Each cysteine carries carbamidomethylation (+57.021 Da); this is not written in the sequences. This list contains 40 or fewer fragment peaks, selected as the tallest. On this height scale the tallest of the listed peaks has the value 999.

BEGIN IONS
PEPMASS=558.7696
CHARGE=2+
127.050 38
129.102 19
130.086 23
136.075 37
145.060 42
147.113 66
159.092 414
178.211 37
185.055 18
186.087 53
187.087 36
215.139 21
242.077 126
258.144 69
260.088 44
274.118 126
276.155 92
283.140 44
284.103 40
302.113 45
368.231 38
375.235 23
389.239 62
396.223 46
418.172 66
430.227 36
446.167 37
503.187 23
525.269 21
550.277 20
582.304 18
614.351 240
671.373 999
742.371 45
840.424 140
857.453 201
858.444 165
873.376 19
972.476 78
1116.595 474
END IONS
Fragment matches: 147.113: y1 +K, 276.155: y2 +E, 389.239: y3 +L, 614.351: y6 +GPA, 671.373: y7 +G, 857.453: y8 +W, 972.476: y9 +D, 145.060: b2 +GS, 260.088: b3 +D, 446.167: b4 +W, 503.187: b5 +G, 129.102: y1-H2O, 130.086: y1-NH3, 258.144: y2-H2O, 840.424: y8-NH3, 127.050: b2-H2O, 242.077: b3-H2O, 418.172: a4, 274.118: internal DW-CO, 283.140: internal GGPA, 302.113: internal DW, 159.092: immonium W
Match: GSDWGGPALEK (confidence 99%)
Mods: none
Calculated monoisotopic mass: 1115.5247 Da
Error: -0.1 ppm
Neutral mass: 1115.525 Da

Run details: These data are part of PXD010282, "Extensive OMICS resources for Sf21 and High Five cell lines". Organisms in this study: Spodoptera frugiperda and Trichoplusia ni. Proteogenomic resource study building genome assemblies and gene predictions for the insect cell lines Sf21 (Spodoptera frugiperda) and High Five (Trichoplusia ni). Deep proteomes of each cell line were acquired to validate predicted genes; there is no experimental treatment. Sample details: strain: High Five; material: cells; extract: tryptic peptides, high pH reversed-phase prefractionated; method: MaxQuant Andromeda peak list, HCD FTMS. Protein cleavage by trypsin. The software merged each recognised isotope cluster into one peak at charge 1.